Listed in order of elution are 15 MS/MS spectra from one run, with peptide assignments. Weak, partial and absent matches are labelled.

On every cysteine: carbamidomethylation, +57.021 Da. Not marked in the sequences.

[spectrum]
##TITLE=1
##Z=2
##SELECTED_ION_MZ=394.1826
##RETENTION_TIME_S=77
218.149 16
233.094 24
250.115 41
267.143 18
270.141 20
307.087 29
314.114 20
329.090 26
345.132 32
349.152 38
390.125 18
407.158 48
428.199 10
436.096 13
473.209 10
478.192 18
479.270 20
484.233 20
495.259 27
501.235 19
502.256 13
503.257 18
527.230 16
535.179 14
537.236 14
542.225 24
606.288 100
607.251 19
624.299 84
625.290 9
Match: no peptide assigned

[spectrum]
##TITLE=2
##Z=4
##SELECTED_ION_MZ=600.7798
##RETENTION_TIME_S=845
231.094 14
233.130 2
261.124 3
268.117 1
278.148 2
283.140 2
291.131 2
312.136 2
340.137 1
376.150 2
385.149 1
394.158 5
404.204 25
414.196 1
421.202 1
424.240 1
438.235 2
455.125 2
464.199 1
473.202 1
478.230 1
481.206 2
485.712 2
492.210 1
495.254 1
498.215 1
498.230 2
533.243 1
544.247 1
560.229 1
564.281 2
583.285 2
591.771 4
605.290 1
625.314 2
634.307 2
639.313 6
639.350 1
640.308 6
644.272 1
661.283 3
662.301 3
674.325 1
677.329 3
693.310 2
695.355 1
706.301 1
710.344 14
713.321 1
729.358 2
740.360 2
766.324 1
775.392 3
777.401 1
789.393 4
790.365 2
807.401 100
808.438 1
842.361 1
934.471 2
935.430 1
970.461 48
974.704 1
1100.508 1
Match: none found

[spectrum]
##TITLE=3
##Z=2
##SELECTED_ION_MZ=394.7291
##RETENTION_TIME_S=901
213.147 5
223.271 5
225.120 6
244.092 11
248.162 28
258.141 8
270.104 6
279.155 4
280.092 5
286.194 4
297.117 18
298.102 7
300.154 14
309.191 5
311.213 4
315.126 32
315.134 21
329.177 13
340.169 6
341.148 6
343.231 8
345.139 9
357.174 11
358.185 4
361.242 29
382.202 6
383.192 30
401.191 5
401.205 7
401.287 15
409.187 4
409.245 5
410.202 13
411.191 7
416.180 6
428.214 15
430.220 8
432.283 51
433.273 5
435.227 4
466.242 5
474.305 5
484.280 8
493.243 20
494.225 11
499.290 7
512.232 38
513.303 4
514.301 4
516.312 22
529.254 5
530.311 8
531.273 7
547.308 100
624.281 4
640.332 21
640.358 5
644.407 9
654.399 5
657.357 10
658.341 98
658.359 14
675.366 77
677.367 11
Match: LQDALTK - 80%
Peak assignments: 248.162 = y2+, 361.242 = y3+, 432.283 = y4+, 547.308 = y5+, 675.366 = y6+, 357.174 = b3+, 428.214 = b4+, 343.231 = y3-H2O+, 657.357 = y6-H2O+, 658.341 = y6-NH3+, 225.120 = b2-NH3+, 410.202 = b4-H2O+, 411.191 = b4-NH3+, 329.177 = a3+, 244.092 = internal QD, 300.154 = internal DAL, 401.205 = internal DALT

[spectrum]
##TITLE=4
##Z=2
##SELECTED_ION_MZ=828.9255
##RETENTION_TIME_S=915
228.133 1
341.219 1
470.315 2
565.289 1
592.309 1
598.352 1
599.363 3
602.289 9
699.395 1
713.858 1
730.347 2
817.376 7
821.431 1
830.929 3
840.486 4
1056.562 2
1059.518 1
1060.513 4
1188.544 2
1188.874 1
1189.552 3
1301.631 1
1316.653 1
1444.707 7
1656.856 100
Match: unassigned

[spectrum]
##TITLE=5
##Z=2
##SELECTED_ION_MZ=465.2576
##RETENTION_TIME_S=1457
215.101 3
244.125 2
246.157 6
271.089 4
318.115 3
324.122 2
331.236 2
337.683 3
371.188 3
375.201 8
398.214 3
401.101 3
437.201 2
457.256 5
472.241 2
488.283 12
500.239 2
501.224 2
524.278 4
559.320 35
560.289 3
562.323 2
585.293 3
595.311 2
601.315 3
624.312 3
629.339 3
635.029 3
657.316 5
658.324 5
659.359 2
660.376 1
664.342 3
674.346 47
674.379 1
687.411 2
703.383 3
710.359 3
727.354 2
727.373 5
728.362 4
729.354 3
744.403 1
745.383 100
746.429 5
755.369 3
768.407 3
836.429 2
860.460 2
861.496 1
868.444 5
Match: no peptide assigned

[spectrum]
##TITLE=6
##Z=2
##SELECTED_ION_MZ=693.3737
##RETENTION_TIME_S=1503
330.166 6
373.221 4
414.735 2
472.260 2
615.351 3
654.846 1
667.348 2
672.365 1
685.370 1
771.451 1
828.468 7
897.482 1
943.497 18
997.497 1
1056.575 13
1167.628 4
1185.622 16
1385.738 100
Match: no peptide assigned

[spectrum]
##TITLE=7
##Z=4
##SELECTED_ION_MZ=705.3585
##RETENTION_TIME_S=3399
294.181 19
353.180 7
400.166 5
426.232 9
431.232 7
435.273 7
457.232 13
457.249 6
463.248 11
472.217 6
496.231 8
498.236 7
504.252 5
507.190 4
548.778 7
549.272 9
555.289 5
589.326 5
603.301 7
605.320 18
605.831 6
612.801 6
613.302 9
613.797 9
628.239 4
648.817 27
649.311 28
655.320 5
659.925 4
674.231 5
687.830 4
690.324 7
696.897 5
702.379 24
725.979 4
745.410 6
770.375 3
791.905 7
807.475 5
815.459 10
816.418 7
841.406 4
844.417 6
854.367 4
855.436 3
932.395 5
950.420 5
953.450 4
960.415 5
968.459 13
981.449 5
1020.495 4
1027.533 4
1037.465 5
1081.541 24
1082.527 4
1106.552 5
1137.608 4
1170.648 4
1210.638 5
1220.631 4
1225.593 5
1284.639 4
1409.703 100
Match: no reliable match

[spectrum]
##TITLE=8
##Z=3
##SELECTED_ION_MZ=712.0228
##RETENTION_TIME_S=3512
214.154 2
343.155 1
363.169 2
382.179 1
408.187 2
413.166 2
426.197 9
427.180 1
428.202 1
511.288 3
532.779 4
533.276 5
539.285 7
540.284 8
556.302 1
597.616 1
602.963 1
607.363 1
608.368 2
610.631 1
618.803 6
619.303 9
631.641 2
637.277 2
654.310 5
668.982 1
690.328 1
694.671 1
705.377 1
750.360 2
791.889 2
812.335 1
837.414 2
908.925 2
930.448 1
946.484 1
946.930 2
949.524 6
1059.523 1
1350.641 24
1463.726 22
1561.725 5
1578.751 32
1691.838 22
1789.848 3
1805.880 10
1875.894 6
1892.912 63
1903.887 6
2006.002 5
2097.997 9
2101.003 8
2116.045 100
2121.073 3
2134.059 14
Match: unidentified

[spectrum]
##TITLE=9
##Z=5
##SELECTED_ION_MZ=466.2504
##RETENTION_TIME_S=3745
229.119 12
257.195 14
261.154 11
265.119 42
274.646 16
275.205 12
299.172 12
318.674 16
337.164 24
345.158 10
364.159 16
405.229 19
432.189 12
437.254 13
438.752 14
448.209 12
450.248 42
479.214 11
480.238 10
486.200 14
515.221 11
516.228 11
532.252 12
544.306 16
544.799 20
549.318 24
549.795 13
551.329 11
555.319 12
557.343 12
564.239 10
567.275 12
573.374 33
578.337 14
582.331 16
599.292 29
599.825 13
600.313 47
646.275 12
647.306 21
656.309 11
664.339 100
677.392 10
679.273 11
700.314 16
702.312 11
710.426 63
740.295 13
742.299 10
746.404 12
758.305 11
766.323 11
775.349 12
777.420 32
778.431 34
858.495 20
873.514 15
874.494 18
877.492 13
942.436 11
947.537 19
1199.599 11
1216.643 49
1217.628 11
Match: no reliable match
Part of the spectrum fits: AQHLVDIVAYEDVYHNAIKK [z=5] - 275.205 = y2+, 337.164 = b3+, 450.248 = b4+, 549.318 = b5+, 573.374 = y5+, 664.339 = b6+, 710.426 = y6+, 777.420 = b7+, 947.537 = b9+

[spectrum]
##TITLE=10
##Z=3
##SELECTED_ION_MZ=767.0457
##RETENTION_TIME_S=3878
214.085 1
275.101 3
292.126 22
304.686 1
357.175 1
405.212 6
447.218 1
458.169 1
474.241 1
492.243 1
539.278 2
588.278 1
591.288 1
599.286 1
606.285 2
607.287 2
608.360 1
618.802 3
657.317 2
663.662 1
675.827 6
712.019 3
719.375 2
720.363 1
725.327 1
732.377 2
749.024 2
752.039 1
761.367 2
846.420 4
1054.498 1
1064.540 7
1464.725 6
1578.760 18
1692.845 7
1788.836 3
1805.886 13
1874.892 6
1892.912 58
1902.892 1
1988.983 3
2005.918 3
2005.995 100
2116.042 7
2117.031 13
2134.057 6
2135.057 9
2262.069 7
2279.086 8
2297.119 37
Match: unidentified

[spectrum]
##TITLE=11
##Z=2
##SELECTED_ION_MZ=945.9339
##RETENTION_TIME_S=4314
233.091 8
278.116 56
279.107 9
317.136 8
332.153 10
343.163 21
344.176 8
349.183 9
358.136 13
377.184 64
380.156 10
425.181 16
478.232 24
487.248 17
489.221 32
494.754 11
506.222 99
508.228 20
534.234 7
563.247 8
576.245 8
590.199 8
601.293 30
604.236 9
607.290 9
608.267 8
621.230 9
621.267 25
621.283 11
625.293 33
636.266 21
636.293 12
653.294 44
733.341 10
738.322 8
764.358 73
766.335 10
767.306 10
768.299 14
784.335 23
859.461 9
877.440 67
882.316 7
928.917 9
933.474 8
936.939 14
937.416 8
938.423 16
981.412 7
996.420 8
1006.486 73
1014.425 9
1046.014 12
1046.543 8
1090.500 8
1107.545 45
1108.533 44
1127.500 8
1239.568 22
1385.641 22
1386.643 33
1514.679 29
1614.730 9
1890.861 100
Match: no peptide assigned
Part of the spectrum fits: YNVEFMTQIYNDQPK [z=2] - 278.116 = b2+, 377.184 = b3+, 487.248 = y4+, 506.222 = b4+, 601.293 = y5+, 653.294 = b5+, 764.358 = y6+, 784.335 = b6+, 877.440 = y7+

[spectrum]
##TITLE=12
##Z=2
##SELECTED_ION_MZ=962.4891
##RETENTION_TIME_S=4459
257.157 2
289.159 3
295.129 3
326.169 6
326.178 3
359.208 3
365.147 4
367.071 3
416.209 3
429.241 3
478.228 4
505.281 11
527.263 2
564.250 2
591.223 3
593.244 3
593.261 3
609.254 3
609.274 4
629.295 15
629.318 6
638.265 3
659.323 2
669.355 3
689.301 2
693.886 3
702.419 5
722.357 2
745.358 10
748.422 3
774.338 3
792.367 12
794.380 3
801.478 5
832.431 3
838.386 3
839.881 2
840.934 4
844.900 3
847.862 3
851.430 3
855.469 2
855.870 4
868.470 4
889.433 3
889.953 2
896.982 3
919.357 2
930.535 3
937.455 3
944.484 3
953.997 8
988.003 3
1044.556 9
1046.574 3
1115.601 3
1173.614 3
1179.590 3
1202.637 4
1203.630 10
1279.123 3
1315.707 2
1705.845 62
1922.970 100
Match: MLSYNISANEVINSLQK - 90%
Peak assignments: 702.419 = y6+, 801.478 = y7+, 930.535 = y8+, 1044.556 = y9+, 1115.601 = y10+, 1202.637 = y11+, 1315.707 = y12+, 896.982 = y16++, 609.274 = b5+, 722.357 = b6+, 792.367 = b7-NH3+, 953.997 = precursor-NH3++

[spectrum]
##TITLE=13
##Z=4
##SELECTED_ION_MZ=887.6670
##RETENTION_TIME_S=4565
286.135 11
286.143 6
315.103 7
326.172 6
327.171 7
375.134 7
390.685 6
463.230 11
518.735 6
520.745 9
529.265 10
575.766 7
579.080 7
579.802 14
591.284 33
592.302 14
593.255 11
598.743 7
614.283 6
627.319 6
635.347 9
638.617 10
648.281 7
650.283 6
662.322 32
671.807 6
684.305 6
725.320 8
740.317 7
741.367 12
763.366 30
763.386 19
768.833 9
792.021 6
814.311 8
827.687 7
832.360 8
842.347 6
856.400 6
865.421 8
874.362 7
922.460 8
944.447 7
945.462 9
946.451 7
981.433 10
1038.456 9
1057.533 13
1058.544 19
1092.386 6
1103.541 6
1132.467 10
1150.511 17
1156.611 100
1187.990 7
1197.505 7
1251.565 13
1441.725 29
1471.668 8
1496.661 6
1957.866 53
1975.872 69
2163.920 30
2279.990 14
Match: no peptide assigned
Part of the spectrum fits: AIGQSNEMLIVIDGMPINNGNNTNDGTTAQSSGGR [z=4] - 591.284 = y6+, 662.322 = y7+, 763.366 = y8+, 944.447 = b9+, 1057.533 = b10+, 1150.511 = y12+

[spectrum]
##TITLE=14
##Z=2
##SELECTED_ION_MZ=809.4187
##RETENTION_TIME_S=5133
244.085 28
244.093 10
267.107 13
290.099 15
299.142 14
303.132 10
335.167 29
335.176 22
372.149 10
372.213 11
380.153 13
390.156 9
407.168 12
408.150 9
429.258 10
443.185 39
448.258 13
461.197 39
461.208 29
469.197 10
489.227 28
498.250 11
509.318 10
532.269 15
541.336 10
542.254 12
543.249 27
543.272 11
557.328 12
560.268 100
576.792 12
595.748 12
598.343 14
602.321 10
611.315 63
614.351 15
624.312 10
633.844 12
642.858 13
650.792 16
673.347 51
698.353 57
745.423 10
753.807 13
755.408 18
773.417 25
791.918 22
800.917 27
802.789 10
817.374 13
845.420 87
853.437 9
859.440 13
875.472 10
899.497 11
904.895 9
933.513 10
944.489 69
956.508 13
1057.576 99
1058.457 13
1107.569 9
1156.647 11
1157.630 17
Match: no reliable match
Part of the spectrum fits: ASSSQVLVFSYIGMK [z=2] - 335.176 = y3+, 448.258 = y4+, 461.197 = b5+, 560.268 = b6+, 673.347 = b7+, 698.353 = y6+, 845.420 = y7+, 944.489 = y8+, 1057.576 = y9+, 1156.647 = y10+

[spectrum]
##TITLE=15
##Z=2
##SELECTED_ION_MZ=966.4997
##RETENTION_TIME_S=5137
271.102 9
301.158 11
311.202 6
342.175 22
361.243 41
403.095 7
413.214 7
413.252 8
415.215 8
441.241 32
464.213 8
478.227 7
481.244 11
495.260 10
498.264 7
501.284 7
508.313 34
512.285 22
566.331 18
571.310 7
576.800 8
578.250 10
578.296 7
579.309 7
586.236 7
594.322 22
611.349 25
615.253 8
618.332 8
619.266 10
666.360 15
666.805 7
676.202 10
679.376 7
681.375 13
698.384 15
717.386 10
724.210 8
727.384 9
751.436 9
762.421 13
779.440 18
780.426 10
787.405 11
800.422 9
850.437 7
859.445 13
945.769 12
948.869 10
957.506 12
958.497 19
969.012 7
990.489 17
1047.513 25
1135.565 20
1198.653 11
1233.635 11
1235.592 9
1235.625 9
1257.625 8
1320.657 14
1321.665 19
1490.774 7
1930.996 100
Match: no peptide assigned
Part of the spectrum fits: VNQVGLSVSGGFDYFITK [z=2] - 342.175 = b3+, 361.243 = y3+, 498.264 = b5+, 508.313 = y4+, 611.349 = b6+, 698.384 = b7+, 990.489 = y8+, 1047.513 = y9+

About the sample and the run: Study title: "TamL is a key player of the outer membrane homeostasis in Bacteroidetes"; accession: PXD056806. Species of origin: Flavobacterium johnsoniae. The sample: medium: CYE medium. Cleaved with trypsin. Tandem mass spectra were obtained on timsTOF Pro.